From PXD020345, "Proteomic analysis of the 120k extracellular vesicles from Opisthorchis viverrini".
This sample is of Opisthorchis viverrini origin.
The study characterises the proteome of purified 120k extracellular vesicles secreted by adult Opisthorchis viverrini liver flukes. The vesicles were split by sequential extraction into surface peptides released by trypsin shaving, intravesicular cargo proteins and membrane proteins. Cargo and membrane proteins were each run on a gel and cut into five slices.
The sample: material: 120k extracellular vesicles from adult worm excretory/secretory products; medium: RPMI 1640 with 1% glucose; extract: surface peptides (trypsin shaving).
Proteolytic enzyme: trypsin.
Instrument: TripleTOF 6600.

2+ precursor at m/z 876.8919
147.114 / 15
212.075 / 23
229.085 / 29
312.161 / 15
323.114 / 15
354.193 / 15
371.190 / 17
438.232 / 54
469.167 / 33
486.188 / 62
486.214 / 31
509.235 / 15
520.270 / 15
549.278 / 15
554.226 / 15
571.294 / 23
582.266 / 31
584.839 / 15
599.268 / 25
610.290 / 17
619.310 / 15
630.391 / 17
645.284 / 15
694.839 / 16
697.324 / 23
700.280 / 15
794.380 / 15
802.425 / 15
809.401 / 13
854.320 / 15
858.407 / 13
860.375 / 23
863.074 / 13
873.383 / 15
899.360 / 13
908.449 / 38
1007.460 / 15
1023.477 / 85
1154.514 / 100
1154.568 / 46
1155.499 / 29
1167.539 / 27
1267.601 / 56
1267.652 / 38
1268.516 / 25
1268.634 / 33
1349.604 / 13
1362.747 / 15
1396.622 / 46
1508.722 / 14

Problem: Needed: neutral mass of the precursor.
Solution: 1751.769 Da. Working: subtract the proton mass 1.00728 from the m/z, then multiply by 2.

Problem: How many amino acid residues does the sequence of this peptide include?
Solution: The peptide is 14 residues long.

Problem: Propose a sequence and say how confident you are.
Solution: NNQEIMDNLNEYQK
Reliability: almost certain, 99%

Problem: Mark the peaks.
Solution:
  1154.51 y9
  1023.48 y8
  486.19 b4
  1267.60 y10
  438.23 y3
  1396.62 y11
  908.45 y7
  469.17 b4-NH3
  599.27 b5
  371.19 int. QEI
  147.11 y1

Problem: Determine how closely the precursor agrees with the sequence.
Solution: The calculated m/z equals 876.8965; accordingly, the error equals -5.3 ppm.

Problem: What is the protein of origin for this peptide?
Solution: Spectrin beta chain (T265_02435, A0A075A6I1), residues 803 to 816; number of other genes with the same peptide: 1.

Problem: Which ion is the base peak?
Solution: The signal at m/z 1154.514 is annotated y9: the last 9 residues (MDNLNEYQK), charge 1+.

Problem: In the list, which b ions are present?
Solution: b4 and b5.